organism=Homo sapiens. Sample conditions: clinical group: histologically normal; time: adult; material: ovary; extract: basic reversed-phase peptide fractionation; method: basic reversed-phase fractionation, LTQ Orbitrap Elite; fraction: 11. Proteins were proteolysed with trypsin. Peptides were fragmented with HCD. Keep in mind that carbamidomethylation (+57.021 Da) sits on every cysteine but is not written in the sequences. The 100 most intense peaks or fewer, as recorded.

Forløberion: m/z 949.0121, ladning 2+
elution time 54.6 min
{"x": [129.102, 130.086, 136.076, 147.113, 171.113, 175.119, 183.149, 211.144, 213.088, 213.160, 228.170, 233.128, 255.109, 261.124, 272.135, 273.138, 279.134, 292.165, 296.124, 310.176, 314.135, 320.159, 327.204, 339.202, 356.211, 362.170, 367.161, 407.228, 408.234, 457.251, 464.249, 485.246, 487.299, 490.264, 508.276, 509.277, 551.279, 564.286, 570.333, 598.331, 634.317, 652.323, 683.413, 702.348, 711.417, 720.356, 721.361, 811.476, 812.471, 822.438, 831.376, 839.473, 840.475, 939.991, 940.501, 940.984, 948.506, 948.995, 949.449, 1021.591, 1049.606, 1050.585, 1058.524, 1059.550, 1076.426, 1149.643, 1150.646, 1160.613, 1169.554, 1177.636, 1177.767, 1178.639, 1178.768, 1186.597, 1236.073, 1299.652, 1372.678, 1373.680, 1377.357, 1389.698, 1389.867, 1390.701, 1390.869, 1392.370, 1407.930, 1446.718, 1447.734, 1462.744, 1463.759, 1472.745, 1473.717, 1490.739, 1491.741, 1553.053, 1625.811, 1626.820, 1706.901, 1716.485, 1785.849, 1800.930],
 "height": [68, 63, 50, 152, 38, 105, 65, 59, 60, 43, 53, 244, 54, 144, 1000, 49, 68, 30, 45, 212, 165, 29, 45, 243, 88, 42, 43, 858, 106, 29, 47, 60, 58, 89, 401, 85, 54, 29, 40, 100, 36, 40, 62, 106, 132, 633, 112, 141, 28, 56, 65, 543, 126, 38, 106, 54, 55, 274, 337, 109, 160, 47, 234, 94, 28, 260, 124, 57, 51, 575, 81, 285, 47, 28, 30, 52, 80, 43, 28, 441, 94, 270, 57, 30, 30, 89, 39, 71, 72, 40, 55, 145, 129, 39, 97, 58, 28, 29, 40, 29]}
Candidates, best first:
* RN(+0.98)NVILQPLQPDTPYK (0.98)
Chemical formula: C85H137N23O26
Monoisotopic mass: 1896.0105 Da
Mass error: -0.5 ppm
Bonds covered: 11 of 15
From protein: Collagen alpha-1(XII) chain (COL12A1, Q99715)
Residues: 2077-2092
Measured neutral mass: 1896.010 Da
Explained peaks:
| m/z | ion |
|---|---|
| 129.102 | y1-H2O |
| 130.086 | y1-NH3 |
| 136.076 | immonium Y |
| 147.113 | y1 |
| 183.149 | internal PL-CO |
| 211.144 | internal PL |
| 213.088 | internal PD |
| 213.160 | internal VI |
| 233.128 | internal PY-CO |
| 255.109 | b2-NH3 |
| 261.124 | internal PY |
| 272.135 | b2 |
| 273.138 | b2 isotope |
| 292.165 | y2-H2O |
| 296.124 | internal PDT-H2O |
| 310.176 | y2 |
| 314.135 | internal PDT |
| 327.204 | internal NVI |
| 339.202 | internal LQP |
| 362.170 | internal TPY |
| 407.228 | y3 |
| 408.234 | y3 isotope |
| 457.251 | a4 |
| 485.246 | b4 |
| 490.264 | y4-H2O |
| 508.276 | y4 |
| 509.277 | y4 isotope |
| 551.279 | internal PLQPD |
| 570.333 | a5 |
| 598.331 | b5 |
| 702.348 | y6-H2O |
| 711.417 | b6 |
| 720.356 | y6 |
| 721.361 | y6 isotope |
| 811.476 | a7 |
| 839.473 | b7 |
| 840.475 | b7 isotope |
| 940.501 | parent-NH3 2+ |
| 1049.606 | b9 |